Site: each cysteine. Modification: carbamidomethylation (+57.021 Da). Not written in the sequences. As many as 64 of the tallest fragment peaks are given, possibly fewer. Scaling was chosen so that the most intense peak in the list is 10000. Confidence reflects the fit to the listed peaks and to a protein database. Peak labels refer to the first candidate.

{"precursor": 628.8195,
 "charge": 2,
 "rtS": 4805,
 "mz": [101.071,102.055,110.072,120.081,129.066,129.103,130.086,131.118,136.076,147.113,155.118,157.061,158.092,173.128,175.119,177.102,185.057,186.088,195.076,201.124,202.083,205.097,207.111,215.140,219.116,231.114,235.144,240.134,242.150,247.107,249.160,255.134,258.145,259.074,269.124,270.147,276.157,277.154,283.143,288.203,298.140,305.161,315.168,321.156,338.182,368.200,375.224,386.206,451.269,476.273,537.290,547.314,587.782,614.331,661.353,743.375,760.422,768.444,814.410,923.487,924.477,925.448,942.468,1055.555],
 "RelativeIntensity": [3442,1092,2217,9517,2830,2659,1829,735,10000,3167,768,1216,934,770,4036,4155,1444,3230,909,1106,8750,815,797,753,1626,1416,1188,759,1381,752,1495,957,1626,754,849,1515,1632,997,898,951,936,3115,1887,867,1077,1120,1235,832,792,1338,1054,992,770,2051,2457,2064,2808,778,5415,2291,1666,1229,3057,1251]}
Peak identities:
ion	m/z
imm(Q)	101.071
imm(E)	102.055
imm(Y)	136.076
y1-NH3	158.092
y1	175.119
b2-NH3	185.057
b2	202.083
b3-NH3	298.140
b3	315.168
y2-NH3	321.156
y2	338.182
y3	451.269
y4	614.331
y5	743.375
y6	814.410
y7-NH3	925.448
y7	942.468
y8	1055.555
Best match: SNLQAEYLYR
Match probability: 99%
Close rivals: none found
Mods: none; Molecular formula: C56H85N15O18; Calculated monoisotopic mass: 1255.6197 Da; Mass error: +3.8 ppm; Bonds covered: 8 of 9; From protein: Probable NADH dehydrogenase [ubiquinone] iron-sulfur protein 8, mitochondrial (ndus-8, Q22619); Species: Caenorhabditis elegans; Observed mass: 1255.624 Da; Termini: one end was not made by the enzyme; Stretches of unproven order: S1-N2

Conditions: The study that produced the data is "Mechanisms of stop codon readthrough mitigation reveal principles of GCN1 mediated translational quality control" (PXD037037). Species listed for the study: Caenorhabditis elegans and Homo sapiens. Protease used: trypsin. Instrument and fragmentation method: Q Exactive HF, HCD.